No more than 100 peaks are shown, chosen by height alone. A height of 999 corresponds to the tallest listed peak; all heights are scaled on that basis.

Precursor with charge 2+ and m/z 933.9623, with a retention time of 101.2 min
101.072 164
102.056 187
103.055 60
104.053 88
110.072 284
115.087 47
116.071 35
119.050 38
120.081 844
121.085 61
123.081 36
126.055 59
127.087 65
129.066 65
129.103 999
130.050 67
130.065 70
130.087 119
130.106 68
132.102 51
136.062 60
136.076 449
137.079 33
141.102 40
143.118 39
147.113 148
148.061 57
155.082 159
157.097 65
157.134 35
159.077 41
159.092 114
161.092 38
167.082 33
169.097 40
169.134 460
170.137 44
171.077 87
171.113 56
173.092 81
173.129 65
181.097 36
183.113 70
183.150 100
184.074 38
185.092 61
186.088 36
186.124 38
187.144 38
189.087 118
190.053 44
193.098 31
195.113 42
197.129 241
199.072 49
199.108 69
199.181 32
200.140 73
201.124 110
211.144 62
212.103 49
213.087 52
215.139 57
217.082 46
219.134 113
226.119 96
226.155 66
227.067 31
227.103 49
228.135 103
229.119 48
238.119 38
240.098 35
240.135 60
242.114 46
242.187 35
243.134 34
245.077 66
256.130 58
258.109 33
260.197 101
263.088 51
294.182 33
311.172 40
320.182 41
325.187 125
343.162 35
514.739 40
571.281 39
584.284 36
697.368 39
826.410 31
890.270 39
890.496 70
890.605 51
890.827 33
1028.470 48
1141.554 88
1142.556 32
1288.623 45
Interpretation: FGEHLLESDLFSTATSL [secure, 99%]
Monoisotopic mass: 1865.9047 Da | Error: +2.9 ppm | Backbone bonds with an ion: 9 of 16 | From protein: Alpha-crystallin B chain (Cryab, P23927) | Location: 28-44 | Taxon: Mus musculus | Observed mass: 1865.910 Da | Order not shown by the fragments: F1-L5, S8-D9, S12-A14
Peaks accounted for:
  102.056 immonium E
  110.072 immonium H
  120.081 immonium F
  121.085 immonium F isotope
  132.102 y1
  201.124 y2-H2O
  219.134 y2
  320.182 y3
  514.739 b9^2
  571.281 b10^2
  584.284 b5
  697.368 b6
  826.410 b7
  1028.470 b9
  1141.554 b10
  1142.556 b10 isotope
  1288.623 b11

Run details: The origin of the sample is Mus musculus. Recorded for this sample: material: brain; strain: C57BL/KS; genotype: Lepr db/+; health: lean control; time: age 15 weeks. Protease digestion: not performed. The experiment used HCD for fragmentation.